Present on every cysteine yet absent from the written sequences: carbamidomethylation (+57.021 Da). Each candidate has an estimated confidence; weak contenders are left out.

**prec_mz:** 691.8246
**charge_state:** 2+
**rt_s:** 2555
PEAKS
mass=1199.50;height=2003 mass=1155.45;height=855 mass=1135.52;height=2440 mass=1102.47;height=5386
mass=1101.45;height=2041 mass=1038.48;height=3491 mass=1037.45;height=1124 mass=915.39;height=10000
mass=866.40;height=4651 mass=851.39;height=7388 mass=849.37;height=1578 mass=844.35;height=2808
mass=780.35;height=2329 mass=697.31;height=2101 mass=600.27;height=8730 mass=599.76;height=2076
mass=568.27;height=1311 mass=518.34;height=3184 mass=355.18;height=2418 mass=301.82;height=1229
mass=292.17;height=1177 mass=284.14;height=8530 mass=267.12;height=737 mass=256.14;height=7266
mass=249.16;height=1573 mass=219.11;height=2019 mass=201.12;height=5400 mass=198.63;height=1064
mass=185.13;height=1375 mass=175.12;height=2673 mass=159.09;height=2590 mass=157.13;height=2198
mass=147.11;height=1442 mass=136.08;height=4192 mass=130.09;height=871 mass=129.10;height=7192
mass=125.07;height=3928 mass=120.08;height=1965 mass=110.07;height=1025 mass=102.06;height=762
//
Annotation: {"175.12": "y1", "697.31": "y5", "844.35": "y6", "915.39": "y7", "1101.45": "y8", "599.76": "y9++", "185.13": "b2", "780.35": "y6-CH4SO", "851.39": "y7-CH4SO", "157.13": "a2", "355.18": "internal APW", "102.06": "immonium E", "136.08": "immonium Y", "159.09": "immonium W"}
Possible peptides:
1) LAPWAM[Oxidation]TEYER - very high
Modified residues: oxidation on M6 | Chemical formula: C62H91N15O19S | Precursor error: +0.7 ppm | Matched intensity: 36% | Backbone bonds with an ion: 6 of 10 | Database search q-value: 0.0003 | Species: Sordaria macrospora | Precursor neutral mass: 1381.635 Da | Order not fixed by the main ion series: L1-A2, T7-E10

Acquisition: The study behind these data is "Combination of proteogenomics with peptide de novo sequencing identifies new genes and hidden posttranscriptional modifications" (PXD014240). Source species: Sordaria macrospora. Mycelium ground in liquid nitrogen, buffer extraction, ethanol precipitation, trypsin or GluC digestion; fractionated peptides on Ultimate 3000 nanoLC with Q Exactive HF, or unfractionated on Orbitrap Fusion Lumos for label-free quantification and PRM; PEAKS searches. Conditions of this sample: strain: R19027 (wild type); genotype: wild type; genome: PRJNA391581; material: mycelium; time: 7 days; medium: BMM liquid medium; method: trypsin digestion, pH 8. Protease used: trypsin.